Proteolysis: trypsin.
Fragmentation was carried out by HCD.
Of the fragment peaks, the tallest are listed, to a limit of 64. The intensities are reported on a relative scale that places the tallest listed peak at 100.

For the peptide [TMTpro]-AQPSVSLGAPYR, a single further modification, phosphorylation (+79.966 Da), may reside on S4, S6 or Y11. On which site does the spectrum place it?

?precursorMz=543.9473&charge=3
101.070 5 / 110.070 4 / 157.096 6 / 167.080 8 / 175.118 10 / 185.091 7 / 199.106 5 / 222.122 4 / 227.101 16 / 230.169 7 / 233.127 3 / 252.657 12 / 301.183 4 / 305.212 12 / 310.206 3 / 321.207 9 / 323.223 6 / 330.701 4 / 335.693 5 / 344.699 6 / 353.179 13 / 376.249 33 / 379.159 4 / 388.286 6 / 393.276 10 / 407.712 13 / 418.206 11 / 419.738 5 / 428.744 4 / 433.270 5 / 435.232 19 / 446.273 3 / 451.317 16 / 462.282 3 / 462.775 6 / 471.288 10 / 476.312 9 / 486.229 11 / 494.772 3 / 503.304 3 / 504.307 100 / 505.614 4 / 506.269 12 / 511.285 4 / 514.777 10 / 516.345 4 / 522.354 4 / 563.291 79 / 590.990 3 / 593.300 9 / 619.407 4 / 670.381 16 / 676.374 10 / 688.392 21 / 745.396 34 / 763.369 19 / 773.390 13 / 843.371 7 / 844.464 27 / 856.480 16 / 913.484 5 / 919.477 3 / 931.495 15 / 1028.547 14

The site that agrees with b4 at 688.392 and y7 at 843.371 is S6 and not S4. y3 at 435.232, y4 at 506.269 and y5 at 563.291: consistent with S6, not with Y11. S6 is the site: [TMTpro]-AQPSVS[Phospho]LGAPYR.

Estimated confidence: 0.99
Peak identities:
101.070  imm Q
157.096  int(PS-28)
167.080  int(PS-18)
175.118  y1
185.091  int(PS)
305.212  cleaved tag
376.249  b1
418.206  y3-17
435.232  y3
476.312  a2
504.307  b2
506.269  y4
511.285  p-98(3+)
514.777  y10-98(2+)
563.291  y5
670.381  b4-18
676.374  y6
688.392  b4
745.396  y7-98
843.371  y7
844.464  y8-98
856.480  b6-98
931.495  y9-98
1028.547  y10-98